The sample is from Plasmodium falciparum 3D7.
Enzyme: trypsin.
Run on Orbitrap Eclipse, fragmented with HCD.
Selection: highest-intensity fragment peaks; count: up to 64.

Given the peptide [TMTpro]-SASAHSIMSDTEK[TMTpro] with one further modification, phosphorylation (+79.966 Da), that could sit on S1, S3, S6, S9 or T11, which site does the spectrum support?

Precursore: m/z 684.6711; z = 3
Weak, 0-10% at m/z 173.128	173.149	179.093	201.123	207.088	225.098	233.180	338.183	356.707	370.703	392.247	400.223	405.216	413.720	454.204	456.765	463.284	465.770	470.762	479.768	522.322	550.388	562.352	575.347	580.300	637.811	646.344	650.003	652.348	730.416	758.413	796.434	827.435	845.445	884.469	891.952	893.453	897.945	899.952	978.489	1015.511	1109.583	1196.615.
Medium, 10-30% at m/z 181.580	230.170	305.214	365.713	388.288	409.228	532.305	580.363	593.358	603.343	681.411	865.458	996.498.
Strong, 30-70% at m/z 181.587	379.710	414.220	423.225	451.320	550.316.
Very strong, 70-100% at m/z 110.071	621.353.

There is a fit between y3 at 681.411 and y4 at 796.434 and S9, and none between y3 at 681.411 and y4 at 796.434 and T11. b6^2 at 423.225, b7^2 at 479.768 and b6 at 845.445: consistent with S9, not with S6. When tested against b5^2 at 379.710, b6^2 at 423.225 and b4 at 621.353, the placement at S9 holds and the placement at S3 does not. So it is S9: [TMTpro]-SASAHSIMS[Phospho]DTEK[TMTpro].

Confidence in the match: very strong, 99%
Explained peaks:
ion	m/z
y1	451.320
y2	580.363
y3	681.411
y4	796.434
b1	392.247
b2	463.284
b3	550.316
b4	621.353
b5	758.413
b5^2	379.710
b6	845.445
b6^2	423.225
b7^2	479.768
y2-H2O	562.352
y5-H3PO4	865.458
y6-H3PO4	996.498
y7-H3PO4	1109.583
y8-H3PO4	1196.615
b3-H2O	532.305
b4-H2O	603.343
b5-H2O^2	370.703
b6-H2O	827.435
b6-H2O^2	414.220
b7-H2O^2	470.762
a3	522.322
a4	593.358
a5	730.416
internal SI-CO	173.128
internal SI	201.123
internal HS-H2O	207.088
internal HS	225.098
internal HSI	338.183
imm(H)	110.071
cleaved tag	305.214